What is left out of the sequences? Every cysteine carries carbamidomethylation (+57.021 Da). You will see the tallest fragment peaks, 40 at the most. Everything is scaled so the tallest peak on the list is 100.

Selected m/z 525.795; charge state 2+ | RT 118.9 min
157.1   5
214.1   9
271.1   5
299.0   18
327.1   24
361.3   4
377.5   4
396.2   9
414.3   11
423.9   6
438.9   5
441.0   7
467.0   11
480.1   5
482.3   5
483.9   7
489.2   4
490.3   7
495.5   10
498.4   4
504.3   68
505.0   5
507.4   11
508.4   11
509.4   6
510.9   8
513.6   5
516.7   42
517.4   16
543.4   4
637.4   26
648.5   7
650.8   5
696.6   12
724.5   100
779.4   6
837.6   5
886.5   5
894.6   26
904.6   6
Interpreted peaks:
157.1,b1
214.1,b2
299.0,a3
327.1,b3
361.3,y3
396.2,b4-H2O
414.3,b4
490.3,y4
516.7,precursor-H2O++
543.4,b5-H2O
637.4,y5
724.5,y6
837.6,y7
886.5,b8-H2O
894.6,y8
904.6,b8
Peptide candidates:
- (carb)-LGISFETIK, 85%
Modified residues: carbamylation on the N-terminus
Formula: C48H79N11O15
Share of listed intensity explained: 56%
Bond coverage: 7 of 8
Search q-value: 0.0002
Protein's organism: Bacillus subtilis
Precursor neutral mass: 1049.575 Da
Order taken from the database: T7-I8

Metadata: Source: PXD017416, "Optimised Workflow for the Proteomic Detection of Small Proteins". The sample was obtained from Bacillus subtilis subsp. subtilis str. 168. Recorded for this sample: strain: 168 trp+; material: cells; extract: Lys-C digest; method: LTQ Orbitrap Elite, CID. Spectra were acquired by CID fragmentation. MS2 resolution: low (0.5 m/z tolerance).